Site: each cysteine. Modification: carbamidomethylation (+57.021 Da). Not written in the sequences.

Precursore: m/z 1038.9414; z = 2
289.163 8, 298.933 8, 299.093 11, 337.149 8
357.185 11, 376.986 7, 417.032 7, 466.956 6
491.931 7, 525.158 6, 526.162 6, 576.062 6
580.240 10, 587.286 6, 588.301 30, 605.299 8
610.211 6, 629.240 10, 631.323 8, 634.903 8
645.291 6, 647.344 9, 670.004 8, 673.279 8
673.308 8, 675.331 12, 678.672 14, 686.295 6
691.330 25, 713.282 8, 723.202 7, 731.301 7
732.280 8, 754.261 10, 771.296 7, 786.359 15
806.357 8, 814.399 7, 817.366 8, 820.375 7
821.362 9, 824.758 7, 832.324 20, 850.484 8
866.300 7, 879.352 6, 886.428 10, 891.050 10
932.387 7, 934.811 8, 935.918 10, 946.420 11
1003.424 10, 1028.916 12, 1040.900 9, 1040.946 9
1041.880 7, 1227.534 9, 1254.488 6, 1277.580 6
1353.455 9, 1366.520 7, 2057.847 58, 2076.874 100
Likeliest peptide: ADDGGDTVTFM(+15.99)FESPTQDK
How sure: 40%
Alternatives: none of these (prob. 60%)
Precursor neutral mass: 2075.868 Da
Assignments:
289.163 8 <none>, 298.933 8 <none>, 299.093 11 <none>, 337.149 8 <none>
357.185 11 <none>, 376.986 7 <none>, 417.032 7 <none>, 466.956 6 <none>
491.931 7 <none>, 525.158 6 <none>, 526.162 6 <none>, 576.062 6 <none>
580.240 10 <none>, 587.286 6 <none>, 588.301 30 <y5>, 605.299 8 <none>
610.211 6 <none>, 629.240 10 <none>, 631.323 8 <none>, 634.903 8 <none>
645.291 6 <none>, 647.344 9 <none>, 670.004 8 <none>, 673.279 8 <none>
673.308 8 <none>, 675.331 12 <y6>, 678.672 14 <none>, 686.295 6 <none>
691.330 25 <none>, 713.282 8 <b8-18>, 723.202 7 <none>, 731.301 7 <none>
732.280 8 <none>, 754.261 10 <none>, 771.296 7 <none>, 786.359 15 <y7-18>
806.357 8 <none>, 814.399 7 <none>, 817.366 8 <none>, 820.375 7 <none>
821.362 9 <none>, 824.758 7 <none>, 832.324 20 <b9>, 850.484 8 <none>
866.300 7 <none>, 879.352 6 <none>, 886.428 10 <none>, 891.050 10 <none>
932.387 7 <none>, 934.811 8 <none>, 935.918 10 <none>, 946.420 11 <none>
1003.424 10 <y18(2+)>, 1028.916 12 <none>, 1040.900 9 <none>, 1040.946 9 <none>
1041.880 7 <none>, 1227.534 9 <y10-18>, 1254.488 6 <none>, 1277.580 6 <none>
1353.455 9 <none>, 1366.520 7 <none>, 2057.847 58 <none>, 2076.874 100 <parent>

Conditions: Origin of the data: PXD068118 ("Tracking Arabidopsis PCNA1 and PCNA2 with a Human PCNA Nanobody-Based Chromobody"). Organism of origin: Arabidopsis thaliana. Experimental condition: material: flower buds; genotype: pPCNA1-PCNA1-TagRFP expressing; treatment: pull-down with RFP-Trap; extract: formaldehyde cross-linked RFP-Trap immunoprecipitate. Proteolytic enzyme: trypsin. Measured on timsTOF Pro 2.